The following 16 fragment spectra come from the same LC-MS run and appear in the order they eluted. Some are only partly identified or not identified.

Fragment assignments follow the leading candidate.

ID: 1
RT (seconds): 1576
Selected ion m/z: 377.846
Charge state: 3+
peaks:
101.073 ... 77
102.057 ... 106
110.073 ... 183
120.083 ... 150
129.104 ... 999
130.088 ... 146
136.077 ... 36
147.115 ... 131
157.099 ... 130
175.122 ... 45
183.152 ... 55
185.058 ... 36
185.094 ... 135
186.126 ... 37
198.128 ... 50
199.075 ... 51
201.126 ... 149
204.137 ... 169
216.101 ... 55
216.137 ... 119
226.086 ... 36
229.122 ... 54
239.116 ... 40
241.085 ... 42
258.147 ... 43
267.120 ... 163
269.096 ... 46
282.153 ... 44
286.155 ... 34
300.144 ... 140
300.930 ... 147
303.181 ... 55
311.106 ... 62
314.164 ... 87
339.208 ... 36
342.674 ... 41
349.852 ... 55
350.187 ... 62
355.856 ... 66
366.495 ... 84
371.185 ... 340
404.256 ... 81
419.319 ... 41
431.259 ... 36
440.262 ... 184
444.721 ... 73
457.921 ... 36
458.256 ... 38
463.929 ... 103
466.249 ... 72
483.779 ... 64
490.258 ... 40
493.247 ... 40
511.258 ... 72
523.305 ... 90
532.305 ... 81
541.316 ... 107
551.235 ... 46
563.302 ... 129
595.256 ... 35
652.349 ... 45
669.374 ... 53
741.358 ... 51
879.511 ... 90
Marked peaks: y1 +K 147.115 | y4 +DVE 490.258 | y5^2 +H 314.164 | y6^2 +G 342.674 | y7 +G 741.358 | y7^2 371.185 | y8^2 +F 444.721 | y1-H2O 129.104 | y1-NH3 130.088 | y2-H2O 258.147 | b2-H2O 226.086 | a2 216.101 | Imm-E 102.057 | Imm-H 110.073 | Imm-F 120.083
Peptide: NEFGGHDVEK 0.99
Elemental formula: C48H70N14O18
Explained intensity: 40%
Observed mass: 1130.516 Da

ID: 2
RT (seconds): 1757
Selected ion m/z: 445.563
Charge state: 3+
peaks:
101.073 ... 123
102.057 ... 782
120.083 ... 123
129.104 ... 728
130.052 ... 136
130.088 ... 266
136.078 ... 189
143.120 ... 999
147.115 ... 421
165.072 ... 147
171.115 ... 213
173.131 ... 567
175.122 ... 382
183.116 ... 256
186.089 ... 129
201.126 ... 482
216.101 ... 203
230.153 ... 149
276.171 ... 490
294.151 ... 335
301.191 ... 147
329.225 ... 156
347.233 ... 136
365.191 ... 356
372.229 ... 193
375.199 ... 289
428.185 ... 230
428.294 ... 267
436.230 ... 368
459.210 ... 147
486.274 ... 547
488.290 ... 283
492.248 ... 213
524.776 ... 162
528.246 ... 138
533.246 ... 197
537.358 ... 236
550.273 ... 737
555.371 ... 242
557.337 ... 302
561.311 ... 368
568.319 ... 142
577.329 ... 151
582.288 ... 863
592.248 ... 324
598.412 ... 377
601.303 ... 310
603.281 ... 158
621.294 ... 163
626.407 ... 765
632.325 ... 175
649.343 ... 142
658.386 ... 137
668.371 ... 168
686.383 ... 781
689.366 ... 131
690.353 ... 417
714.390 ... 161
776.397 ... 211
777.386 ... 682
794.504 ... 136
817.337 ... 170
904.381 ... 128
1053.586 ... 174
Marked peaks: nothing assigned
Peptide: unidentified
Observed mass: 1333.667 Da

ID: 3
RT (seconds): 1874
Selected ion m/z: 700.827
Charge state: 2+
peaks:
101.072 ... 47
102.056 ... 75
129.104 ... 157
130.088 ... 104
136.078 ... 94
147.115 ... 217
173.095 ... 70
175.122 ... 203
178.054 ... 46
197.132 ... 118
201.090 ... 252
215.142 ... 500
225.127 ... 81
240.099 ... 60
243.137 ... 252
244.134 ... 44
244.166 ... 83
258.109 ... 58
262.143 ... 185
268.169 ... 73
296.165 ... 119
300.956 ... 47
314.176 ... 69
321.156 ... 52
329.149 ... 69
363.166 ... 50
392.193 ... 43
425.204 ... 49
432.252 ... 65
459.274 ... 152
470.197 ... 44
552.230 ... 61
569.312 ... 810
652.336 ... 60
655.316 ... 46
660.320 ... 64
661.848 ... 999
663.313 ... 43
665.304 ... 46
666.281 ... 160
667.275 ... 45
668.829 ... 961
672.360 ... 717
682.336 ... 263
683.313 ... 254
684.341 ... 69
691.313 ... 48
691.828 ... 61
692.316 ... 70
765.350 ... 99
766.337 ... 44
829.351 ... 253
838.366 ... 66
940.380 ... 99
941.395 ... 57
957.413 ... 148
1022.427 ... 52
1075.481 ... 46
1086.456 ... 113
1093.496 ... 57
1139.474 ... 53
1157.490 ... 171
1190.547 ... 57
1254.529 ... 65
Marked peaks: y1 +K 147.115 | y2 +D 262.143 | y4 +GL 432.252 | b5 691.313 | b6 +M(ox) 838.366 | b10 1254.529 | y1-H2O 129.104 | y1-NH3 130.088 | y2-H2O 244.134 | b10-CH4SO 1190.547 | parent-CH4SO^2 668.829 | parent-H2O^2 691.828 | parent-NH3^2 692.316 | Imm-Q 101.072 | Imm-E 102.056 | Imm-Y 136.078
Peptide: RNEQYM(ox)MGLDK 0.80 / RNEQYMM(ox)GLDK 0.05
The site of the modification is ambiguous.
Observed mass: 1399.639 Da
Another precursor seems to contribute: ELAEQYNM(ox)EEK (2+, m/z 700.32): b2 243.137 | b3 314.176 | y5 666.281 | y6 829.351 | y7 957.413 | y8 1086.456 | y9 1157.490

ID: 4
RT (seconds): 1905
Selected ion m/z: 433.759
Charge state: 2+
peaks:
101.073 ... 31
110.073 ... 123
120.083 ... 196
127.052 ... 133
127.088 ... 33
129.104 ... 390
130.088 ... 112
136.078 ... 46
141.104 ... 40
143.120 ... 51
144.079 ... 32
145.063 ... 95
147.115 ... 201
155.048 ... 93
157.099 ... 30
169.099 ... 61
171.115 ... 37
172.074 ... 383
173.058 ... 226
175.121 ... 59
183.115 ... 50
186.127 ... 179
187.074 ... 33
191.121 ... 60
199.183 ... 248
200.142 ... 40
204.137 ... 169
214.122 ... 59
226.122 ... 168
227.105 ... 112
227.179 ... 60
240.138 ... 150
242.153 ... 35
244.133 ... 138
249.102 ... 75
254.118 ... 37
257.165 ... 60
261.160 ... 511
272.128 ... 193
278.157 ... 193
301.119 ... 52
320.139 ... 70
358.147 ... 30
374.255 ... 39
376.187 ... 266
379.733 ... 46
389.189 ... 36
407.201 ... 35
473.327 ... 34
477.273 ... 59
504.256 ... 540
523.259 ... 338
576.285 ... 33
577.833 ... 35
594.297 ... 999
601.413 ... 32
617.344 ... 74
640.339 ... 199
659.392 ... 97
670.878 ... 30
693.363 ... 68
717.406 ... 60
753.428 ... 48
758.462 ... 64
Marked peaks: y1 +K 147.115 | y4 +TTQ 477.273 | y5 +Y 640.339 | y6 +L 753.428 | b2 +LL 227.179 | y1-H2O 129.104 | y1-NH3 130.088 | y2-H2O 257.165 | a2 199.183 | Imm-Q 101.073 | Imm-Y 136.078
Peptide: LLYTTQK 0.75 / anything else 0.25
Observed mass: 865.503 Da
Another precursor seems to contribute: DGVAFDGGK (2+, m/z 433.21): b2 173.058 | y2 204.137 | y3 261.160 | b3 272.128 | y4 376.187 | y5 523.259 | y6 594.297 | y7 693.363

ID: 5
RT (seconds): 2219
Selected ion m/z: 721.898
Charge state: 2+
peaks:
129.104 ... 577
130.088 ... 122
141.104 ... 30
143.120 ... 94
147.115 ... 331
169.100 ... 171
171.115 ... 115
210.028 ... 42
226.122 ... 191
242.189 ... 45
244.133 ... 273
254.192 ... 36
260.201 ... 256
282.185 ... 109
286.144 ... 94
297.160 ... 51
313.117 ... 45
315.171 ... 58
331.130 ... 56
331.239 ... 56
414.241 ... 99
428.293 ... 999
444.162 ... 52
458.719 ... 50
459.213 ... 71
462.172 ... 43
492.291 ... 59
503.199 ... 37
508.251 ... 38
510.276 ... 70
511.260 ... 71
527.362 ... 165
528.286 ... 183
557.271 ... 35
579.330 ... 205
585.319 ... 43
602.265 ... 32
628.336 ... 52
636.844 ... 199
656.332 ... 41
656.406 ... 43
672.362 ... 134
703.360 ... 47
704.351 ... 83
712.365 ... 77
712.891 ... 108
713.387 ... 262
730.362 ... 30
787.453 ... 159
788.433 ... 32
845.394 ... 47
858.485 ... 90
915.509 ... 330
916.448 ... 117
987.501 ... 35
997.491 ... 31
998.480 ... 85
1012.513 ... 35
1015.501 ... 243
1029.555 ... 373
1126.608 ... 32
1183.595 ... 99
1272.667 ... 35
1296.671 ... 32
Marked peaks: y1 +K 147.115 | y2 +I 260.201 | y3 +A 331.239 | y4 +P 428.293 | y5 +V 527.362 | y6 +E 656.406 | y7 +M 787.453 | y8 +A 858.485 | y9 +G 915.509 | y10 +N 1029.555 | y11^2 +K 579.330 | y12^2 +D 636.844 | y13^2 +A 672.362 | b2 +VA 171.115 | b3 +D 286.144 | b4 +K 414.241 | b5 +N 528.286 | b9^2 458.719 | b10 +V 1015.501 | b10^2 508.251 | b12 +PA 1183.595 | b13 +I 1296.671 | y1-H2O 129.104 | y1-NH3 130.088 | y2-H2O 242.189 | y12-NH3^2 628.336 | b5-H2O 510.276 | b5-NH3 511.260 | b10-H2O 997.491 | b10-NH3 998.480 | a2 143.120 | a10 987.501 | parent-H2O^2 712.891 | parent-NH3^2 713.387 | internal PA-CO 141.104 | internal PA 169.100 | internal DK 244.133 | internal PAI 282.185 | internal ADK 315.171
Peptide: VADKNGAMEVPAIK 0.99
Elemental formula: C62H107N17O20S
Explained intensity: 83%
Observed mass: 1441.781 Da

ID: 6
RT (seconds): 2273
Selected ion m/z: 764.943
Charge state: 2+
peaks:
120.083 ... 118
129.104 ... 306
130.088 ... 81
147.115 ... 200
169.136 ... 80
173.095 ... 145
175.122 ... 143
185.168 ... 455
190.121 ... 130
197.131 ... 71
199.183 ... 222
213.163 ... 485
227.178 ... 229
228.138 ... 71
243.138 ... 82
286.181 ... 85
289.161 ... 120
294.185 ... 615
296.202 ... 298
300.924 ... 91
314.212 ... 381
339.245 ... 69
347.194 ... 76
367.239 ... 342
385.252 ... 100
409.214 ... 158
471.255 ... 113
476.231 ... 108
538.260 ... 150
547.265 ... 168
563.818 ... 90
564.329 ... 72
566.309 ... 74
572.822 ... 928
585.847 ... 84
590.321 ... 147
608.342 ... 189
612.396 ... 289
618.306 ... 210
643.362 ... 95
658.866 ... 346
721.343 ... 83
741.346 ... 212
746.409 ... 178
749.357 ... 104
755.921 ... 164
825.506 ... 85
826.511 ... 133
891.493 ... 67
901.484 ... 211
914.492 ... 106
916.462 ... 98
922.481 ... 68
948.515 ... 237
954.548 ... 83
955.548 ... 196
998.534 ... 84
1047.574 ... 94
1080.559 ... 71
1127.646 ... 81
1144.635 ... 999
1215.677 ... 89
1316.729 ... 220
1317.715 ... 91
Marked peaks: y1 +K 147.115 | y3 +AE 347.194 | y5 +KD 590.321 | y8 +TSL 891.493 | y9 +G 948.515 | y10 +V 1047.574 | y11 +P 1144.635 | y11^2 572.822 | y12 +A 1215.677 | y12^2 608.342 | y13 +T 1316.729 | y13^2 658.866 | b2 +LV 213.163 | b3 +T 314.212 | b4 +A 385.252 | y1-H2O 129.104 | y1-NH3 130.088 | y11-H2O^2 563.818 | b3-H2O 296.202 | b4-H2O 367.239 | a2 185.168 | internal PV-CO 169.136 | internal TA 173.095 | internal PV 197.131
Peptide: LVTAPVGTSLKDAEK 0.99
Elemental formula: C67H117N17O23
Explained intensity: 54%
Observed mass: 1527.871 Da

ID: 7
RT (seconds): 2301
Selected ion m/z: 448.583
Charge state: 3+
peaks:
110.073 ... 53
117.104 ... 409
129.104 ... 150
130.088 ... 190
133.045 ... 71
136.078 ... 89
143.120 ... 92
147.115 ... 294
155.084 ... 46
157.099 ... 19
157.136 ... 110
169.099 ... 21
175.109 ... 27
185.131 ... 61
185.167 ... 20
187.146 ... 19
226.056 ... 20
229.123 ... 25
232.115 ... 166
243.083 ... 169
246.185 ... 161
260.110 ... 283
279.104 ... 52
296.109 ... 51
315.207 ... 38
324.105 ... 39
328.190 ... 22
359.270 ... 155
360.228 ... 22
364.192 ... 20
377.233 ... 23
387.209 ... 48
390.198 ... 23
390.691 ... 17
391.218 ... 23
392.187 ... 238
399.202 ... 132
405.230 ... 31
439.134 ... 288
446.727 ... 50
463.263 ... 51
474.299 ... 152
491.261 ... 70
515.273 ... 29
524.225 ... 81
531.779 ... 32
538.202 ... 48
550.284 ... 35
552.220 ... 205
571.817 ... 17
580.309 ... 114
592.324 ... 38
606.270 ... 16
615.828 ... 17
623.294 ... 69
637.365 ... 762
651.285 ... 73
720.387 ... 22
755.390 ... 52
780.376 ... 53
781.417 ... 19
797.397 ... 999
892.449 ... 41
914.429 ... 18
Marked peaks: y1 +K 147.115 | y2 +V 246.185 | y4 +GG 360.228 | y6 +TM 592.324 | y7 +Y 755.390 | y8 +H 892.449 | y8^2 446.727 | y10^2 +GI 531.779 | y11^2 +P 580.309 | y11^3 387.209 | y12^2 +A 615.828 | b2 +IA 185.131 | y1-H2O 129.104 | y1-NH3 130.088 | a2 157.136 | Imm-H 110.073 | Imm-Y 136.078
Peptide: IAPGIHYTMGGVK 0.99
Elemental formula: C61H98N16O16S
Explained intensity: 22%
Observed mass: 1342.727 Da
Another precursor seems to contribute: VC(cam)YDLVK (2+, m/z 448.74): b2 260.110 | y3 359.270 | y4 474.299 | b4 538.202 | y5 637.365 | y6 797.397

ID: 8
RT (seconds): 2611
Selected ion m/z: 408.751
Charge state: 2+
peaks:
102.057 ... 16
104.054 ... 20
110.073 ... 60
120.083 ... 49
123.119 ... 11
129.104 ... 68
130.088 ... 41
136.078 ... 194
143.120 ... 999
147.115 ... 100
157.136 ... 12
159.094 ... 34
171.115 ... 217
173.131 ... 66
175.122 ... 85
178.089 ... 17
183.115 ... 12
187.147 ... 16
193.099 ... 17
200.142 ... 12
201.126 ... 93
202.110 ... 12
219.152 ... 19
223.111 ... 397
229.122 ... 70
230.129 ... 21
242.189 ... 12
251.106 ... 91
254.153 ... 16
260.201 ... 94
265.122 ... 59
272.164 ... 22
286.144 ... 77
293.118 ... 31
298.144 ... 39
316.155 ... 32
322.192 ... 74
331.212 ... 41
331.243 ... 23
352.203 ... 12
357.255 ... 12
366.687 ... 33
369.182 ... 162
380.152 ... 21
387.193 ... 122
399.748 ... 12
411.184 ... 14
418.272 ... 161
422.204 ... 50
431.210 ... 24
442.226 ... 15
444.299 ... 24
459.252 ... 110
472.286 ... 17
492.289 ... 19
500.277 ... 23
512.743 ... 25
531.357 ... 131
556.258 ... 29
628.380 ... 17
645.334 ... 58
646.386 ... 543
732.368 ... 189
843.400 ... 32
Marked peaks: y1 +K 147.115 | y2 +I 260.201 | y4 +SA 418.272 | y5 +I 531.357 | y6 +D 646.386 | b2 +GL 171.115 | b3 +D 286.144 | y1-H2O 129.104 | y1-NH3 130.088 | y2-H2O 242.189 | y4-NH3^2 201.126 | y6-H2O 628.380 | a2 143.120 | parent-H2O^2 399.748 | internal LD 229.122 | internal ISA-H2O 254.153 | internal ISA 272.164 | internal DIS-H2O 298.144 | internal DIS 316.155 | internal DISA 387.193
Peptide: GLDISAIK 0.85 / anything else 0.15
Elemental formula: C36H65N9O12
Explained intensity: 56%
Observed mass: 815.487 Da

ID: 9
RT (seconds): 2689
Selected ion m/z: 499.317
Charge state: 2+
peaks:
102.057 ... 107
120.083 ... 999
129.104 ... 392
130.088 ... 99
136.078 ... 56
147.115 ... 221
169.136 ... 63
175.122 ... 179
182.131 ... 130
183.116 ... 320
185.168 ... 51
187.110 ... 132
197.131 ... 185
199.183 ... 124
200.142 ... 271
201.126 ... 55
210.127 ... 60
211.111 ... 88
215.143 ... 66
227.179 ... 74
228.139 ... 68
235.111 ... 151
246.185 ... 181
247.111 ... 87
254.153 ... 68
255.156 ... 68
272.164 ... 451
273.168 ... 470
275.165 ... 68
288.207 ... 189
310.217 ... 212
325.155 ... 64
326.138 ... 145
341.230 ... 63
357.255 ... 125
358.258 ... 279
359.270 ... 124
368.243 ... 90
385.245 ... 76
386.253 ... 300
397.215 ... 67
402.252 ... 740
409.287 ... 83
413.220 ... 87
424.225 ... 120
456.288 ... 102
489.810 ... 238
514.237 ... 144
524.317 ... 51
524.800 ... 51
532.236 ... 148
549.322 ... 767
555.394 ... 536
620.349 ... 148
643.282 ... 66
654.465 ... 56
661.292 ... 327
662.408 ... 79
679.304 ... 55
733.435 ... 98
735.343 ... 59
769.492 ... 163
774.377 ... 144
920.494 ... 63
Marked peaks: nothing assigned
Peptide: not identified
Observed mass: 996.619 Da

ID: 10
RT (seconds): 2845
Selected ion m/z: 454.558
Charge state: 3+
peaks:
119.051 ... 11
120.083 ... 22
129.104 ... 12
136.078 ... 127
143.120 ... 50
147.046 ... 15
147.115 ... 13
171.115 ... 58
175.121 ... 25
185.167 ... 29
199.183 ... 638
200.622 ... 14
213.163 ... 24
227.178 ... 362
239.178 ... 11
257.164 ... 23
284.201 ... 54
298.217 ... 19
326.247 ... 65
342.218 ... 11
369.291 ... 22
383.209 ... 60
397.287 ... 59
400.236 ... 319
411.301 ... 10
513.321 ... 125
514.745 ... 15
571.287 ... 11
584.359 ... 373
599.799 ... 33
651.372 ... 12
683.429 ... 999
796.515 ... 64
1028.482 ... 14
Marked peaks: y1 +K 147.115 | y8 1028.482 | y8^2 514.745 | y9^2 +L 571.287 | y10^2 +G 599.799 | y1-H2O 129.104 | Imm-F 120.083 | Imm-Y 136.078
Peptide: YGLDDFDKNFK 0.90
Elemental formula: C63H88N14O20
Explained intensity: 7%
Observed mass: 1360.652 Da
Another precursor seems to contribute: IIVALPGAR (2+, m/z 455.30): y1 175.121 | b2 227.178 | b3 326.247 | b4 397.287 | y4 400.236 | y5 513.321 | y6 584.359 | y7 683.429 | y8 796.515

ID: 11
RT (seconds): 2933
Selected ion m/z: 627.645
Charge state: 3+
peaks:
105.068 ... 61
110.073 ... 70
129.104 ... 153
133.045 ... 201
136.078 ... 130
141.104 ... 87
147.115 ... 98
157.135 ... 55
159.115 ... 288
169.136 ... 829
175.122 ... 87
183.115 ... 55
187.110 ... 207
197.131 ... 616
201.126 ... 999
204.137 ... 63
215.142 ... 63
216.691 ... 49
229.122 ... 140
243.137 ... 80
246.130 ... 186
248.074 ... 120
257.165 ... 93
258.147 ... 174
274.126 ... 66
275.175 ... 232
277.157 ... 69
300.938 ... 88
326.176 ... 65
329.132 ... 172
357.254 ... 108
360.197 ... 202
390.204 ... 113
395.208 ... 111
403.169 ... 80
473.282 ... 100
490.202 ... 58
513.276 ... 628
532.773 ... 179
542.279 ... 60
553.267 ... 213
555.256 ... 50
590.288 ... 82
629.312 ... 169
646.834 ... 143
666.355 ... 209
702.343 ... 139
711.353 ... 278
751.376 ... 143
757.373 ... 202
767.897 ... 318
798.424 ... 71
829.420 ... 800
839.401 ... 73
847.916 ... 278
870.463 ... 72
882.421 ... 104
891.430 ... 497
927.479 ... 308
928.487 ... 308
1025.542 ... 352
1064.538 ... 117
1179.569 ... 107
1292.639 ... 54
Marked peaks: y1 +R 175.122 | y3 +GY 395.208 | y4 +F 542.279 | y5 +S 629.312 | y6 +Q 757.373 | y7 +I 870.463 | y8 +G 927.479 | y9 +H 1064.538 | y9^2 532.773 | y10 +D 1179.569 | y10^2 590.288 | y11^2 +L 646.834 | y12^2 +E 711.353 | y13^2 +L 767.897 | y14^2 +C(cam) 847.916 | y15^2 +S 891.430 | b2 +VS 187.110 | y12-H2O^2 702.343 | y14-NH3^2 839.401 | y15-H2O^2 882.421 | b3-H2O 329.132 | a2 159.115 | internal C(cam)LE 403.169 | internal SC(cam)LE 490.202 | Imm-H 110.073 | Imm-C(cam) 133.045 | Imm-Y 136.078
Peptide: VSC(cam)LELDHGIQSFGYR 0.99
Elemental formula: C82H125N23O26S
Explained intensity: 37%
Observed mass: 1879.913 Da
Another precursor seems to contribute: DIPVYLYDQK (2+, m/z 627.33): y1 147.115 | b2 229.122 | y2 275.175 | b3 326.176 | y3 390.204 | y4 553.267 | y5 666.355 | y6 829.420 | y7 928.487 | y8 1025.542

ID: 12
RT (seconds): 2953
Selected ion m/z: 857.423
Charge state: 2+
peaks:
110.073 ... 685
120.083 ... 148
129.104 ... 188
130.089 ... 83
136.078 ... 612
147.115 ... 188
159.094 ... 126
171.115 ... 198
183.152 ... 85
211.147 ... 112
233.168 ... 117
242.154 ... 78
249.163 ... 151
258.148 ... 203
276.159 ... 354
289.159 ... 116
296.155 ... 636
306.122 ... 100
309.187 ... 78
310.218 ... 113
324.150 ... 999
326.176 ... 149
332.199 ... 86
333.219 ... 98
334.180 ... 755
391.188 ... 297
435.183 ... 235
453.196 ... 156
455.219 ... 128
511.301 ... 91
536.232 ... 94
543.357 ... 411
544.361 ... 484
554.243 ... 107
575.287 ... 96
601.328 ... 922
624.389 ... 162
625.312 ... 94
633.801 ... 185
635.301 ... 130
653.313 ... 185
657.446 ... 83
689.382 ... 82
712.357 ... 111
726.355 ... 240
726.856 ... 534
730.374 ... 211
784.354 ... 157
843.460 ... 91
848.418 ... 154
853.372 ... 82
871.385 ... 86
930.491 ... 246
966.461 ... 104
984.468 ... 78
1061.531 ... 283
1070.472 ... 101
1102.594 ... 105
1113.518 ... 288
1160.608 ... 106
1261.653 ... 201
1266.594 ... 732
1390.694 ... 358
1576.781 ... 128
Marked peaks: y1 +K 147.115 | y2 +E 276.159 | y3 +D 391.188 | y5 +PI 601.328 | y6 +E 730.374 | y7 +I 843.460 | y8 +S 930.491 | y9 +M 1061.531 | y10 +V 1160.608 | y11 +T 1261.653 | y12 +E 1390.694 | y13 +W 1576.781 | b2 +HW 324.150 | b3 +E 453.196 | b4 +T 554.243 | b5 +V 653.313 | b6 +M 784.354 | b7 +S 871.385 | b8 +I 984.468 | b9 +E 1113.518 | y1-H2O 129.104 | y1-NH3 130.089 | y2-H2O 258.148 | y6-H2O 712.357 | b3-H2O 435.183 | b4-H2O 536.232 | b5-H2O 635.301 | b7-H2O 853.372 | b8-H2O 966.461 | a2 296.155 | parent-H2O^2 848.418 | internal PI-CO 183.152 | internal PI 211.147 | internal PID 326.176 | internal EPID 455.219 | Imm-H 110.073 | Imm-W 159.094
Peptide: HWETVMSIEPIDEK 0.99
Elemental formula: C76H116N18O25S
Explained intensity: 59%
Observed mass: 1712.831 Da

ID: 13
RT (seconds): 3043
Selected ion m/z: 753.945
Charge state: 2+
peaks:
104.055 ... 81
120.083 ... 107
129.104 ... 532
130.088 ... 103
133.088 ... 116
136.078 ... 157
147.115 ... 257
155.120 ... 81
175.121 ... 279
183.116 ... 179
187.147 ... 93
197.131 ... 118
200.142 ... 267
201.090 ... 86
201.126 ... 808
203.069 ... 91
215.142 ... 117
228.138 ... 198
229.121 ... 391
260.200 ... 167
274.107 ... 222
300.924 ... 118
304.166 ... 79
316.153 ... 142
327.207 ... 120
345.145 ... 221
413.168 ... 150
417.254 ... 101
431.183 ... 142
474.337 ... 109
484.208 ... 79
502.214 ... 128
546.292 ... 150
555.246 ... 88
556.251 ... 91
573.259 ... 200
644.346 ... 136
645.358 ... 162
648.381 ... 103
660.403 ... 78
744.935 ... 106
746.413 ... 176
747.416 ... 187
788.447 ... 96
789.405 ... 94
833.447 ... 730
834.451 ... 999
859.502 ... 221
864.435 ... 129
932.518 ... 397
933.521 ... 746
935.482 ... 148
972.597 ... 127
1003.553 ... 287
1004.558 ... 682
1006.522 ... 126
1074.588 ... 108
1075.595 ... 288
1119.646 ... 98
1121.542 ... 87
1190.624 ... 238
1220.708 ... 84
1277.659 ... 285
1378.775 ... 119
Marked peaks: y1 +K 147.115 | y2 +L 260.200 | y4 +TL 474.337 | y6 +AD 660.403 | y8 +AQ 859.502 | y9 +L 972.597 | y10 +F 1119.646 | y11 +T 1220.708 | y13 +SA 1378.775 | b6 648.381 | y1-H2O 129.104 | y1-NH3 130.088 | parent-H2O^2 744.935 | Imm-F 120.083
Peptide: KSATFLAQADTLLK 0.90
Elemental formula: C68H115N17O21
Explained intensity: 16%
Observed mass: 1505.875 Da

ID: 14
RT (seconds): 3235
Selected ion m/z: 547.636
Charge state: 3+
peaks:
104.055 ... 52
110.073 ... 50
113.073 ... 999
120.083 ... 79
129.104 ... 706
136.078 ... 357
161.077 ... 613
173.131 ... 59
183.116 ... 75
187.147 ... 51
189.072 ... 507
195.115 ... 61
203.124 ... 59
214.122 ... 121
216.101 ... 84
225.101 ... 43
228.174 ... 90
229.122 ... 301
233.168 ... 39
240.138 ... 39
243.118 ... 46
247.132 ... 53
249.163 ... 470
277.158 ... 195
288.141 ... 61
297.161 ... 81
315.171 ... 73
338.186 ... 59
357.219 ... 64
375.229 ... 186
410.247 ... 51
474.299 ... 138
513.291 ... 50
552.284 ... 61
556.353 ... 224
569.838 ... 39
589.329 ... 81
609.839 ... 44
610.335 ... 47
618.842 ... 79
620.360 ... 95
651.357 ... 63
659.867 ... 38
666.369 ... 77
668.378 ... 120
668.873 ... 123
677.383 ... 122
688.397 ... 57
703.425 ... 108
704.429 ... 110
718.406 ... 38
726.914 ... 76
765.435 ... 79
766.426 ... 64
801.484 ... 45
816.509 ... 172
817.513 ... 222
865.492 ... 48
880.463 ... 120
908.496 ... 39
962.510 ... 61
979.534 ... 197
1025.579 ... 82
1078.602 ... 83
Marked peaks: y2 +EV 247.132 | y3 +K 375.229 | y4 +V 474.299 | y5 +D 589.329 | y6 +V 688.397 | y7 +L 801.484 | y9 +SH 1025.579 | y9^2 513.291 | y10^2 +I 569.838 | y11^2 +T 620.360 | y12^2 +N 677.383 | y13^2 +V 726.914 | b2 +GM 189.072 | b3 +V 288.141 | y2-H2O 229.122 | y3-H2O 357.219 | y12-H2O^2 668.378 | y12-NH3^2 668.873 | y13-NH3^2 718.406 | a2 161.077 | internal VNT-H2O 297.161 | internal VNT 315.171 | internal ISH 338.186 | Imm-M 104.055 | Imm-H 110.073
Peptide: GMVNTISHLVDVKEV 0.99
Elemental formula: C71H121N19O23S
Explained intensity: 36%
Observed mass: 1639.886 Da

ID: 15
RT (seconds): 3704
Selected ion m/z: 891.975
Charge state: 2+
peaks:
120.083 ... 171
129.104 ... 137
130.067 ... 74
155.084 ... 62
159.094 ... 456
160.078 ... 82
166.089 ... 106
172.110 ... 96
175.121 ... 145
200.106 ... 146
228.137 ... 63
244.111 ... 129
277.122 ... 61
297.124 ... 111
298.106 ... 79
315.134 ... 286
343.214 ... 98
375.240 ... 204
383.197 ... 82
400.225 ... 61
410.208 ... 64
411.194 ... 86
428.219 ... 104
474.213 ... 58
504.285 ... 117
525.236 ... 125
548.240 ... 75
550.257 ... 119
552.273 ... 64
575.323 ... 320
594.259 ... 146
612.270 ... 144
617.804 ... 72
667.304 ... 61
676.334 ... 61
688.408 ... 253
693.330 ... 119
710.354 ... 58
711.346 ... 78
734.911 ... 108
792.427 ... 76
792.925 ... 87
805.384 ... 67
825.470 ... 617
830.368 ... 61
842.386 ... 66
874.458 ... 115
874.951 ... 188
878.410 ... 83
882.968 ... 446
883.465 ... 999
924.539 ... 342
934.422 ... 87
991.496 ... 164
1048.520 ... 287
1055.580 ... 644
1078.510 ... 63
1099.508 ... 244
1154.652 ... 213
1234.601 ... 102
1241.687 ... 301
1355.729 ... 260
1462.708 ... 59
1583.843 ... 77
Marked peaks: y1 +R 175.121 | y3 +SL 375.240 | y4 +E 504.285 | y5 +A 575.323 | y6 +L 688.408 | y7 +H 825.470 | y8 +V 924.539 | y9 +M 1055.580 | y10 +V 1154.652 | y11 +S 1241.687 | y12 +N 1355.729 | y13^2 +L 734.911 | y14 +D 1583.843 | y14^2 792.427 | b2 +QA 200.106 | b3 +D 315.134 | b4 +L 428.219 | b3-H2O 297.124 | b3-NH3 298.106 | b4-H2O 410.208 | b4-NH3 411.194 | b5-NH3 525.236 | b6-NH3 612.270 | b7-H2O 710.354 | b7-NH3 711.346 | b8-NH3 842.386 | b10-NH3 1078.510 | a2 172.110 | a4 400.225 | parent-H2O^2 882.968 | parent-NH3^2 883.465 | internal LN 228.137 | y14^2 M+1 792.925
Peptide: QADLNSVMVHLAESLR 0.99
Elemental formula: C75H127N23O25S
Explained intensity: 65%
Observed mass: 1781.935 Da

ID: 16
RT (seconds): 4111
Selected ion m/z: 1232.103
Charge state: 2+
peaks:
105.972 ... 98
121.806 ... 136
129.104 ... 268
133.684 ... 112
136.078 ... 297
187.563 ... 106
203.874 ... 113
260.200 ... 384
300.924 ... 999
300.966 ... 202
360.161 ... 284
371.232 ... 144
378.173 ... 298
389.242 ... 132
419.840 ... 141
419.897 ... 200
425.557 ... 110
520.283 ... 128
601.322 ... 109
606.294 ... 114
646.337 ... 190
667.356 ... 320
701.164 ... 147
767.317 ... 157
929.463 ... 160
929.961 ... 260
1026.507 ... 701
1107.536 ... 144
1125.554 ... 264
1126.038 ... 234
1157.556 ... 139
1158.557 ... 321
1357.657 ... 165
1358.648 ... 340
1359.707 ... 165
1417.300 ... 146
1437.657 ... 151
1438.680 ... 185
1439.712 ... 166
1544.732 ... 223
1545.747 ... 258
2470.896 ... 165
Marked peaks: y2 +LK 260.200 | y3 +E 389.242 | y4 +M 520.283 | y5 +F 667.356 | y8 +PFD 1026.507 | y9 +M 1157.556 | y11 +SL 1357.657 | y15^2 929.463 | b3 +VDY 378.173 | b5 +LD 606.294 | b12 1437.657 | y1-H2O 129.104 | y3-H2O 371.232 | b3-H2O 360.161 | internal PFDFME 767.317 | Imm-Y 136.078 | y15^2 M+1 929.961
Peptide: VDYLDGEKWSLMPFDFMELK 0.90
Elemental formula: C115H167N23O33S2
Explained intensity: 44%
Observed mass: 2462.191 Da

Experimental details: Sample conditions: material: bacterial cells; medium: meat simulation medium; time: exponential growth phase. Digestion of the proteins employed trypsin. Instrument and fragmentation method: Q Exactive HF-X, HCD.